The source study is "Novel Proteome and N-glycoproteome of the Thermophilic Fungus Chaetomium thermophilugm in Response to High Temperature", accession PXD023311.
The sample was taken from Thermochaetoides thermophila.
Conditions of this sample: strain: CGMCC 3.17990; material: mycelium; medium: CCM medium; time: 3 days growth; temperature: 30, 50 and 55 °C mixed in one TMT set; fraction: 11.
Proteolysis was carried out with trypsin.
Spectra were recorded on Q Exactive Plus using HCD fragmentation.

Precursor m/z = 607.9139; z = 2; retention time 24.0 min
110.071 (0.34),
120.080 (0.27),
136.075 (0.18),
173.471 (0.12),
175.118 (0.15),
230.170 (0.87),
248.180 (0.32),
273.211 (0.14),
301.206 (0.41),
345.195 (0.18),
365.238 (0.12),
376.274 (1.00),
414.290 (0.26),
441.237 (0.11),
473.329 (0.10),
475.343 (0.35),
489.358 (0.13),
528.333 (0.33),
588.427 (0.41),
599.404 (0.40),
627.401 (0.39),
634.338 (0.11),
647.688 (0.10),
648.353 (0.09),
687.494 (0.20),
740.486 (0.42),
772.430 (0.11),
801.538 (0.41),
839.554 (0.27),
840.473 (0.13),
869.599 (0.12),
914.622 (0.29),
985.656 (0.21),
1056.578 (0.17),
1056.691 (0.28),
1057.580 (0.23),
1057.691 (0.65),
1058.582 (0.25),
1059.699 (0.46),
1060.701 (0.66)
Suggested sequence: [+229.1629]-ALNVLVK[+229.1629]
Confidence: low
Alternative assignments: [+229.1629]-ALNVIVK[+229.1629] (low)
Assigned peaks for the leading candidate:
110.071 (0.34) (?),
120.080 (0.27) (?),
136.075 (0.18) (?),
173.471 (0.12) (?),
175.118 (0.15) (?),
230.170 (0.87) (intact tag),
248.180 (0.32) (?),
273.211 (0.14) (a1),
301.206 (0.41) (b1),
345.195 (0.18) (?),
365.238 (0.12) (?),
376.274 (1.00) (y1),
414.290 (0.26) (b2),
441.237 (0.11) (?),
473.329 (0.10) (?),
475.343 (0.35) (y2),
489.358 (0.13) (?),
528.333 (0.33) (b3),
588.427 (0.41) (y3),
599.404 (0.40) (precursor-NH3++),
627.401 (0.39) (b4),
634.338 (0.11) (?),
647.688 (0.10) (?),
648.353 (0.09) (?),
687.494 (0.20) (y4),
740.486 (0.42) (b5),
772.430 (0.11) (?),
801.538 (0.41) (y5),
839.554 (0.27) (b6),
840.473 (0.13) (?),
869.599 (0.12) (?),
914.622 (0.29) (y6),
985.656 (0.21) (?),
1056.578 (0.17) (?),
1056.691 (0.28) (?),
1057.580 (0.23) (?),
1057.691 (0.65) (?),
1058.582 (0.25) (?),
1059.699 (0.46) (?),
1060.701 (0.66) (?)